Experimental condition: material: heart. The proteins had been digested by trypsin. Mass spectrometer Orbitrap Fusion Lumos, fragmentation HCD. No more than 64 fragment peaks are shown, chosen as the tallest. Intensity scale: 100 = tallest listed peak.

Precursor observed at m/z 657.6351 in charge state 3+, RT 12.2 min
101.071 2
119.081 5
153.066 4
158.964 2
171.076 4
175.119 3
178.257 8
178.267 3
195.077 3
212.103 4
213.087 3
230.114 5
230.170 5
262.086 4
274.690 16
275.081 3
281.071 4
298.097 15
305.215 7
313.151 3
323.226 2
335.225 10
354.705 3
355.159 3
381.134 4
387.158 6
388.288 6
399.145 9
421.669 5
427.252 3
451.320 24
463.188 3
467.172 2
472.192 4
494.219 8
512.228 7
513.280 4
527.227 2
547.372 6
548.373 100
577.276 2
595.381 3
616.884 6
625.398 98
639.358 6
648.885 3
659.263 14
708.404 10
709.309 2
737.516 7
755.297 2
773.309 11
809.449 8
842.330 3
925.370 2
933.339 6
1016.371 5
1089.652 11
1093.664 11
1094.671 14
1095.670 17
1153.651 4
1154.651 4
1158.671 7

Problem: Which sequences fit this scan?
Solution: C[Carbamidomethyl]HTIM[Oxidation]NC[Carbamidomethyl]TQTC[Carbamidomethyl]PK[TMTpro] (prob. 99%)

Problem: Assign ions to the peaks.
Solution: [(548.373, "y2"), (451.320, "y1"), (274.690, "y2++"), (298.097, "b2"), (659.263, "b5"), (773.309, "b6"), (708.404, "y3"), (399.145, "b3"), (809.449, "y4"), (494.219, "b4-H2O"), (512.228, "b4"), (305.215, "tag ion"), (387.158, "b6++"), (933.339, "b7"), (230.114, "internal TQ"), (1016.371, "b8-H2O"), (262.086, "internal M[Oxidation]N"), (381.134, "b3-H2O"), (212.103, "internal TQ-H2O"), (354.705, "y3++"), (275.081, "internal NC[Carbamidomethyl]"), (101.071, "immonium Q"), (755.297, "b6-H2O"), (467.172, "b7++"), (709.309, "b6-CH4SO")]

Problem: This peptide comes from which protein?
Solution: Succinate dehydrogenase [ubiquinone] iron-sulfur subunit, mitochondrial (Sdhb, Q9CQA3), residues 245 to 257.

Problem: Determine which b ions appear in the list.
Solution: b2, b3, b4, b5, b6 and b7.